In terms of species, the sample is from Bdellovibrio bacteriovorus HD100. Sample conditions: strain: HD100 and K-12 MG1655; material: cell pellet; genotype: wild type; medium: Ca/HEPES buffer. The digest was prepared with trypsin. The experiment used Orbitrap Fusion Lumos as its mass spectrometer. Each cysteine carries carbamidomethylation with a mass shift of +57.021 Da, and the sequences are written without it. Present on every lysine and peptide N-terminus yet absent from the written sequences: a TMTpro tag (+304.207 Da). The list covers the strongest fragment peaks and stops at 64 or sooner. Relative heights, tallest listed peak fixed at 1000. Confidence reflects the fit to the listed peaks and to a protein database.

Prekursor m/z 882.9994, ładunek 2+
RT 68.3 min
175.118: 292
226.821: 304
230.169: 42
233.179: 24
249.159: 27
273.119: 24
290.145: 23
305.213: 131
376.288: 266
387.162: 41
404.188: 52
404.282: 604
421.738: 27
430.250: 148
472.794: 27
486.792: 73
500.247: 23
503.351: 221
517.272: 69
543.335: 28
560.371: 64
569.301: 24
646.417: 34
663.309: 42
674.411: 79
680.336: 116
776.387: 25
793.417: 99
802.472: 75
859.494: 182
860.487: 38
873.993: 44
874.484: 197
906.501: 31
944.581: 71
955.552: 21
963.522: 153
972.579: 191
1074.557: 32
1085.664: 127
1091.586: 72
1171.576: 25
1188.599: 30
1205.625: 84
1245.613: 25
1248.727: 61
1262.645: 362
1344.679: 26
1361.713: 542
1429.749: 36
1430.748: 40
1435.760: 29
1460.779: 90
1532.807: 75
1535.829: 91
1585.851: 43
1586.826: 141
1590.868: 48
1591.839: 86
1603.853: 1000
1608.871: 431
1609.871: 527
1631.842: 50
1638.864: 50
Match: VVGNQGIIYLNDR, probability 99%
Chemical formula: C72[13C]7H130N20[15N]2O23
Monoisotopic mass: 1763.9855 Da
Error: -0.7 ppm
Matched intensity: 57%
Bonds covered: 12 of 12
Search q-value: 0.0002
Observed mass: 1763.984 Da
Annotated peaks: y1+ at 175.118; y2-NH3+ at 273.119; y2+ at 290.145; tag ion at 305.213; a1+ at 376.288; y3-NH3+ at 387.162; y3+ at 404.188; b1+ at 404.282; y4-NH3+ at 500.247; b2+ at 503.351; y4+ at 517.272; b3+ at 560.371; a4+ at 646.417; y5-NH3+ at 663.309; b4+ at 674.411; y5+ at 680.336; y6-NH3+ at 776.387; y6+ at 793.417; b5+ at 802.472; b6+ at 859.494; precursor-H2O++ at 873.993; precursor-NH3++ at 874.484; y7+ at 906.501; a7+ at 944.581; b7-NH3+ at 955.552; y8+ at 963.522; b7+ at 972.579; y9-NH3+ at 1074.557; b8+ at 1085.664; y9+ at 1091.586; y10-NH3+ at 1188.599; y10+ at 1205.625; y11-NH3+ at 1245.613; b9+ at 1248.727; y11+ at 1262.645; y12-NH3+ at 1344.679; y12+ at 1361.713; b12+ at 1590.868